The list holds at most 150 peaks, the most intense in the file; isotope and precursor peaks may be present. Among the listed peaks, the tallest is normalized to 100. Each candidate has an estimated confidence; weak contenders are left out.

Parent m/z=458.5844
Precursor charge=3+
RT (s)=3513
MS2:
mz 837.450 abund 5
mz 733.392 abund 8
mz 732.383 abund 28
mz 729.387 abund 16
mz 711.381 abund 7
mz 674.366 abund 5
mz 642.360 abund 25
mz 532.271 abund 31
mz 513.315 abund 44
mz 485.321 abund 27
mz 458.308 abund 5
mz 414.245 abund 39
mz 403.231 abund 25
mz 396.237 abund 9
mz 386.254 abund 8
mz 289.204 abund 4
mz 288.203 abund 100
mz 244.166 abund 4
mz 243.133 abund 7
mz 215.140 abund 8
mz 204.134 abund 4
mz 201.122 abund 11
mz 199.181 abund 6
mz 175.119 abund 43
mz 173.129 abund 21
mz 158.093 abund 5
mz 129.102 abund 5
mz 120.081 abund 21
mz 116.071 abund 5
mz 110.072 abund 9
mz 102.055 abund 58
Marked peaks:
- y1, 175.12
- y2, 288.20
- y3, 403.23
- y4, 532.27
- y6, 732.38
- b4, 414.25
- b5, 513.32
- b6, 642.36
- b7, 729.39
- y1-NH3, 158.09
- b4-H2O, 396.24
- b7-H2O, 711.38
- a5, 485.32
- int LS-CO, 173.13
- int LS, 201.12
- int LE-CO, 215.14
- int LE, 243.13
- immonium E, 102.06
- y2 isotope, 289.20
- y6 isotope, 733.39
Peptide: RGLSVESLEDLR
Estimated confidence: very strong
Chemical formula: C57H100N18O21
Theoretical neutral mass: 1372.7310 Da
Precursor error: +0.2 ppm
Matched intensity: 87%
Bonds covered: 8 of 11
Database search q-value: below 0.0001
Measured neutral mass: 1372.731 Da
Residues whose order the peaks leave open: R1-S4

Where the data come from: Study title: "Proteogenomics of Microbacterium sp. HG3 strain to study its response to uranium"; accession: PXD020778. Sample: Microbacterium sp. Sample conditions: strain: HG3. Peptides were generated by digestion with trypsin. Instrument | Q Exactive HF.